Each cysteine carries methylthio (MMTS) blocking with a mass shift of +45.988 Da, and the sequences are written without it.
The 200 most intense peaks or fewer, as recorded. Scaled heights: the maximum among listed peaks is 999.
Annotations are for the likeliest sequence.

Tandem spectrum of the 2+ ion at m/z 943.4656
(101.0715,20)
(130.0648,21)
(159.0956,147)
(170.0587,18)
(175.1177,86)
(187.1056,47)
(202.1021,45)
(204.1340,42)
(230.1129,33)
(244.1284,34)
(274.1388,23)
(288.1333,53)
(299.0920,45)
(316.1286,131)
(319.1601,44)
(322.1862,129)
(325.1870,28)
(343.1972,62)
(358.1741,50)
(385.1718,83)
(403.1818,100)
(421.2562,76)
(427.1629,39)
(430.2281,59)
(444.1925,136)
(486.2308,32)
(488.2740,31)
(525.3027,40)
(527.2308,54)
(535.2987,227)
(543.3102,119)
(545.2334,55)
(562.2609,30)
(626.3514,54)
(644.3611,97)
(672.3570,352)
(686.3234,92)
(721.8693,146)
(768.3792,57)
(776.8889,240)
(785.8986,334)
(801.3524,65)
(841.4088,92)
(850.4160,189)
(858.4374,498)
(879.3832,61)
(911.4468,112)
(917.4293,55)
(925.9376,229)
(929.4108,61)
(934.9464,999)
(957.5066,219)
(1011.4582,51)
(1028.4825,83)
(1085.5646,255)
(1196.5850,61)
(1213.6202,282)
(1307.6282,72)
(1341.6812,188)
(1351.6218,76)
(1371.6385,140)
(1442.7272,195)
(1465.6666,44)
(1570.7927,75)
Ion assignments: 101.07 [imm(Q)] | 175.12 [y_1] | 230.11 [internal-QT] | 288.13 [a_2] | 316.13 [b_2] | 322.19 [y_2] | 358.17 [internal-QTQ] | 421.26 [y_3] | 427.16 [b_3-NH3] | 444.19 [b_3] | 486.23 [internal-QTQQ] | 527.23 [b_4-H2O] | 535.30 [y_4] | 545.23 [b_4] | 672.36 [y_5] | 721.87 [y_11²⁺] | 776.89 [y_12-H2O²⁺] | 785.90 [y_12²⁺] | 801.35 [b_6] | 841.41 [y_6-NH3] | 850.42 [y_13²⁺] | 858.44 [y_6] | 929.41 [b_7] | 934.95 [prec-NH3²⁺] | 957.51 [y_7] | 1011.46 [b_8-NH3] | 1028.48 [b_8] | 1085.56 [y_8] | 1196.59 [y_9-NH3] | 1213.62 [y_9] | 1341.68 [y_10] | 1351.62 [b_10] | 1442.73 [y_11] | 1465.67 [b_11] | 1570.79 [y_12]
Proposed peptide: WEQTQQQVWHNVFR (strong, 90%)
Modifications: none; Chemical formula: C86H120N26O23; Theoretical neutral mass: 1884.9020 Da; Error: +7.8 ppm; Cleavages seen: 13 of 13; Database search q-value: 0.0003; Observed mass: 1884.917 Da

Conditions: Digestion protease: trypsin. Instrument | LTQ Orbitrap Elite.